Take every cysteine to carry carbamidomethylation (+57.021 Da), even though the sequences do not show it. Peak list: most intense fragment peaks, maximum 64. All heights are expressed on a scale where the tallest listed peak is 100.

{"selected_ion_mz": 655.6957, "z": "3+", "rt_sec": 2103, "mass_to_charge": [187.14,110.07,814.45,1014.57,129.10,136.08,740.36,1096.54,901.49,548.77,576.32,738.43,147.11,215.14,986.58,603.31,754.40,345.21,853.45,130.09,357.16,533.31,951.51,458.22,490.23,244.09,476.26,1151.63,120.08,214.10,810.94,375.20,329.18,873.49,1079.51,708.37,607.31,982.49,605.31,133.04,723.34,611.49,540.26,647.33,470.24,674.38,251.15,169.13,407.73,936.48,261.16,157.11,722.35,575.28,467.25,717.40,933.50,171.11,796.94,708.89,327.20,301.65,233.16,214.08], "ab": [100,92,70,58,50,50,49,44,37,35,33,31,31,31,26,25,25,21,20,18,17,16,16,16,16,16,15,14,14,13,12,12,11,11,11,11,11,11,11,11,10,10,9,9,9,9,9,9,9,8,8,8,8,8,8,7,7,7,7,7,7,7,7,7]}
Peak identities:
147.11  y1+
345.21  y3+
717.40  y6+
814.45  y7+
407.73  y7++
951.51  y8+
476.26  y8++
738.43  b7+
901.49  b8+
1014.57  b9+
1151.63  b10+
576.32  b10++
674.38  b12++
754.40  b13++
810.94  b14++
129.10  y1-H2O+
130.09  y1-NH3+
327.20  y3-H2O+
933.50  y8-H2O+
467.25  y8-H2O++
873.49  a8+
986.58  a9+
171.11  internal VA
251.15  internal IH
470.24  internal PVCL
110.07  Imm-H
133.04  Imm-C(cam)
136.08  Imm-Y
Proposed sequence: RPVALSNYIHPVCLPTK
Estimated probability: 99%
Modifications: only the fixed ones
Formula: C89H145N25O23S
Calculated monoisotopic mass: 1964.0666 Da
Explained intensity: 53%

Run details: Biological source: Xenopus laevis. Experimental condition: material: calvaria bone (frontoparietal); time: stage NF60 (metamorphic tadpole). Digestion of the proteins employed trypsin. Peptides were fragmented with HCD and the spectra were recorded on Q Exactive HF-X.